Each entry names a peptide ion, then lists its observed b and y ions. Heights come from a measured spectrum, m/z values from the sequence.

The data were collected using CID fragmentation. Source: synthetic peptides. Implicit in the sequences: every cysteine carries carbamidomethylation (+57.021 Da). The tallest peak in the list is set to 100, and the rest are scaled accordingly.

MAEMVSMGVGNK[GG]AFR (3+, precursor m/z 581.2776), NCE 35
175.119	8	y1
197.116	1	y3++
203.085	13	b2
318.185	2	y4++
322.187	8	y2
332.127	17	b3
375.206	4	y5++
393.224	10	y3
403.717	14	y6++
453.251	7	y7++
463.168	10	b4
481.762	15	y8++
547.282	14	y9++
562.236	19	b5
590.798	27	y10++
635.362	5	y4
640.332	38	y11++
649.268	4	b6
675.304	5	b12++
705.853	41	y12++
710.823	2	b13++
749.405	11	y5
770.374	100	y13++
780.309	2	b7
784.357	2	b14++
805.893	50	y14++
806.427	77	y6
837.330	4	b8
905.495	2	y7
936.399	2	b9
962.517	7	y8
1093.557	1	y9
1180.589	2	y10

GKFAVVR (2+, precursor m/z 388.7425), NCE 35
175.119	18	y1
186.124	34	b2
274.187	6	y2
296.184	2	y5++
301.687	8	b6++
333.192	13	b3
360.232	5	y6++
373.256	16	y3
404.229	4	b4
444.293	36	y4
503.298	4	b5
591.361	100	y5
602.366	3	b6

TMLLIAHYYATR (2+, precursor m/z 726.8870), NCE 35
233.095	11	b2
276.167	2	y2
346.180	25	b3
347.204	8	y3
405.698	4	y6++
441.217	16	y7++
459.264	21	b4
472.257	1	b8++
497.759	11	y8++
510.267	17	y4
553.789	7	b9++
554.301	43	y9++
572.348	11	b5
589.307	3	b10++
610.843	43	y10++
639.831	1	b11++
643.385	6	b6
673.330	30	y5
676.363	6	y11++
780.444	9	b7
810.389	59	y6
881.426	100	y7
943.507	9	b8
994.510	56	y8
1106.570	4	b9
1107.595	22	y9
1177.607	4	b10
1220.679	7	y10
1278.655	2	b11

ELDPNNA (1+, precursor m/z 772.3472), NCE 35
318.141	2	y3
415.194	100	y4
530.221	48	y5
569.257	6	b5
683.299	36	b6

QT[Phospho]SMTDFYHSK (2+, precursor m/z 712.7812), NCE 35
234.145	14	y2
310.080	2	b2
341.171	2	y5++
371.204	23	y3
397.112	7	b3
398.685	1	y6++
514.729	5	y8++
528.152	11	b4
534.267	34	y4
558.245	45	y9++
596.212	18	b9++
629.200	16	b5
639.728	5	b10++
648.752	32	y10++
681.336	100	y5
744.227	9	b6
796.362	23	y6
891.295	1	b7
897.410	41	y7
1028.451	8	y8
1054.359	3	b8
1115.483	14	y9
1191.418	10	b9
1296.497	2	y10

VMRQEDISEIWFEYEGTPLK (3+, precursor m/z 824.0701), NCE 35
258.142	1	b4++
260.197	3	y2
357.250	40	y3
387.217	1	b3
436.718	2	b7++
458.297	40	y4
468.737	3	y8++
515.319	20	y5
542.271	7	y9++
544.756	8	b9++
601.298	12	b10++
635.311	11	y10++
644.361	15	y6
691.853	6	y11++
694.337	32	b11++
756.374	3	y12++
759.345	10	b6
767.872	25	b12++
799.891	5	y13++
807.425	40	y7
832.393	5	b13++
856.432	1	y14++
872.429	6	b7
913.925	9	b14++
936.467	23	y8
959.461	3	b8
978.446	30	b15++
1006.957	67	b16++
1042.497	3	y17++
1057.480	100	b17++
1083.536	28	y9
1088.504	14	b9
1106.007	2	b18++
1162.549	29	b19++
1186.067	2	y19++
1201.588	23	b10
1269.615	11	y10
1382.699	2	y11
1387.667	6	b11

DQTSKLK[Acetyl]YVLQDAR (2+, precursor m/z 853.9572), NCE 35
244.093	3	b2
246.156	24	y2
345.140	5	b3
361.183	10	y3
432.173	4	b4
489.242	24	y4
517.785	1	y8++
560.267	5	b5
602.326	55	y5
609.840	2	b10++
638.375	20	y10++
673.352	25	b6
673.869	10	b11++
681.891	29	y11++
701.394	50	y6
731.383	1	b12++
732.414	38	y12++
796.444	95	y13++
843.457	29	b7
864.457	91	y7
1006.520	16	b8
1034.563	94	y8
1105.589	34	b9
1147.647	100	y9
1218.673	28	b10
1275.742	17	y10
1346.731	16	b11
1362.774	19	y11
1461.758	58	b12
1463.822	9	y12
1532.796	6	b13

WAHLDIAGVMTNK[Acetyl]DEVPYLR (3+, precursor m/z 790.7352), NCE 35
288.203	1	y2
368.692	8	b6++
395.183	1	b3
451.266	2	y3
482.256	4	b9++
531.285	4	y8++
548.319	100	y4
588.306	3	y9++
598.300	18	b11++
623.294	2	b5
638.830	10	y10++
647.388	12	y5
655.322	4	b12++
704.350	9	y11++
736.378	4	b6
740.374	12	b13++
753.885	3	y12++
776.430	11	y6
782.395	12	y13++
797.888	1	b14++
807.415	4	b7
817.914	1	y14++
862.409	20	b15++
864.436	3	b8
874.456	2	y15++
891.457	18	y7
911.943	86	b16++
931.969	1	y16++
960.470	2	b17++
963.505	14	b9
988.512	1	y17++
1042.001	3	b18++
1057.041	5	y18++
1061.563	5	y8
1092.560	2	y19++
1094.545	7	b10
1098.543	21	b19++
1175.605	4	y9
1195.593	6	b11
1276.653	3	y10
1407.694	4	y11

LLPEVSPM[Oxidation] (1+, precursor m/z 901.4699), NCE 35
263.106	7	y2
350.138	11	y3
449.206	5	y4
453.271	1	b4
552.339	11	b5
639.371	61	b6
675.302	100	y6
736.424	54	b7
788.386	5	y7

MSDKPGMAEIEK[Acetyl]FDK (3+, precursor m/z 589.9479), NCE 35
219.080	4	b2
262.140	4	y2
334.107	2	b3
354.682	3	y5++
374.162	2	b7++
409.208	11	y3
409.680	2	b8++
411.224	12	y6++
462.202	4	b4
474.202	15	b9++
475.745	2	y7++
511.264	6	y8++
530.744	15	b10++
576.784	1	y9++
579.314	18	y4
616.276	2	b6
653.821	6	y11++
680.318	8	b12++
708.356	38	y5
717.869	5	y12++
747.316	9	b7
753.852	5	b13++
775.382	49	y13++
811.365	27	b14++
818.354	100	b8
821.440	21	y6
947.396	16	b9
950.483	8	y7
1021.520	3	y8
1060.480	3	b10